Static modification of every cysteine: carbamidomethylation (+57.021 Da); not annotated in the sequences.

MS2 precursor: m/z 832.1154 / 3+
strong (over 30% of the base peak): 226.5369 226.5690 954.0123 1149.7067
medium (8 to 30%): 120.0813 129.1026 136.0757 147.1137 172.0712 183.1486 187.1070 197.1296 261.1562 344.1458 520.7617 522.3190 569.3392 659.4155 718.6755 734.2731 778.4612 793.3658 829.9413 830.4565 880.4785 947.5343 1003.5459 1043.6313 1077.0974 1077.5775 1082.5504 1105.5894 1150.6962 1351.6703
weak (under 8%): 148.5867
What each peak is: 147.1137 -> y1, 261.1562 -> y2, 659.4155 -> y6, 1043.6313 -> y9, 522.3190 -> y9++, 829.9413 -> y15++, 880.4785 -> y16++, 954.0123 -> y17++, 1003.5459 -> y18++, 1077.0974 -> y19++, 1105.5894 -> y20++, 172.0712 -> b2, 129.1026 -> y1-H2O, 120.0813 -> imm. F
Potential peptides:
1. GNIGFVFTSGDLKDIRDIITANK (prob. 99%)
Mods: none
Formula: C111H180N30O35
Theoretical neutral mass: 2493.3227 Da
Explained intensity: 37%
Bond coverage: 11 of 22
Precursor neutral mass: 2493.324 Da

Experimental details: The sample is from Fomitopsis pinicola. The digest was prepared with trypsin. Which instrument? Orbitrap Exploris 480.